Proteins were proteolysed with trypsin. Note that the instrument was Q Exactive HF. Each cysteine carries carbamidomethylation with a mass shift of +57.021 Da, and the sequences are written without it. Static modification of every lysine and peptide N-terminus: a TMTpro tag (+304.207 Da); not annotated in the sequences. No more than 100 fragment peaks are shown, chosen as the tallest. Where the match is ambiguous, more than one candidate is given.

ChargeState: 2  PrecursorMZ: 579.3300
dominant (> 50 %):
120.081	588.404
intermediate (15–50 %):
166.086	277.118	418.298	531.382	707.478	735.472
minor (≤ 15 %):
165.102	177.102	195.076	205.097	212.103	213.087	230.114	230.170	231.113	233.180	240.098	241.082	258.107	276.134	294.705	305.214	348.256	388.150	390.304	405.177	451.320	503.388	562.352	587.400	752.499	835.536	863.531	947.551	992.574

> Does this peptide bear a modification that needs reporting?
No, nothing to report.

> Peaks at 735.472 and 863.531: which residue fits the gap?
Observed difference: 128.059. Matching residue: glutamine (Q). Residue mass: 128.059.

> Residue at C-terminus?
Phenylalanine (F).

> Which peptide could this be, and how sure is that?
1. LLGFQEF | secure

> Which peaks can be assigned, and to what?
immonium F (120.081) | y(1) (166.086) | internal GF-CO (177.102) | internal GF (205.097) | internal QE-CO (230.114) | internal QE-H2O (240.098) | internal QE (258.107) | internal FQ (276.134) | y(2)-H2O (277.118) | intact tag (305.214) | a(1) (390.304) | y(3)-H2O (405.177) | b(1) (418.298) | a(2) (503.388) | b(2) (531.382) | b(3) (588.404) | a(4) (707.478) | b(4) (735.472) | a(5) (835.536) | b(5) (863.531) | b(6) (992.574)

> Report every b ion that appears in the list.
b1, b2, b3, b4, b5 and b6.

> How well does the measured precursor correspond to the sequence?
The error is +0.1 ppm relative to the theoretical m/z of 579.3299.

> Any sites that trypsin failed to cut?
No.

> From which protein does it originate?
Exo/endonuclease G (Exog, A0ABK0LY75), residues 376 to 382; it is shared, with other genes numbering 1.